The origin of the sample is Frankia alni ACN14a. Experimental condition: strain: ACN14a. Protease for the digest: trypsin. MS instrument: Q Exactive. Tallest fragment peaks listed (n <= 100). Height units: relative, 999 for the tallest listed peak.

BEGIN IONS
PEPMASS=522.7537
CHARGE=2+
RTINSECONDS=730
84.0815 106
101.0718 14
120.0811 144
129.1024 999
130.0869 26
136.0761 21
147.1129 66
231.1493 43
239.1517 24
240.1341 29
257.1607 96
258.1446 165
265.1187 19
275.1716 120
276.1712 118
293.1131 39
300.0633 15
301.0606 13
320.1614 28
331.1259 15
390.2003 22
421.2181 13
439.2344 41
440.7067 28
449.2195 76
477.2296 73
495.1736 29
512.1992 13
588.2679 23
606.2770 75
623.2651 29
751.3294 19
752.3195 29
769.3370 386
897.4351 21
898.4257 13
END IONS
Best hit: FKYESDQK (confident, 99%)
Mods: none
Chemical formula: C47H69N11O16
Monoisotopic mass: 1043.4924 Da
Precursor mass error: +0.5 ppm
Backbone bonds with an ion: 7 of 7
From protein: Translation initiation factor IF-3 (infC, Q0RF98)
Protein's organism: Frankia alni
Precursor neutral mass: 1043.493 Da
Fragment assignments:
- 84.0815: K-NH3 immonium
- 101.0718: Q immonium
- 120.0811: F immonium
- 129.1024: y1-H2O
- 130.0869: y1-NH3
- 136.0761: Y immonium
- 147.1129: y1
- 257.1607: y2-H2O
- 258.1446: y2-NH3
- 265.1187: internal-YE-CO
- 275.1716: y2
- 276.1712: b2
- 293.1131: internal-YE
- 331.1259: internal-SDQ
- 390.2003: y3
- 439.2344: b3
- 440.7067: y7-NH3²⁺
- 449.2195: y7²⁺
- 477.2296: y4
- 495.1736: internal-YESD
- 588.2679: y5-H2O
- 606.2770: y5
- 751.3294: y6-H2O
- 752.3195: b6-H2O
- 769.3370: y6
- 897.4351: y7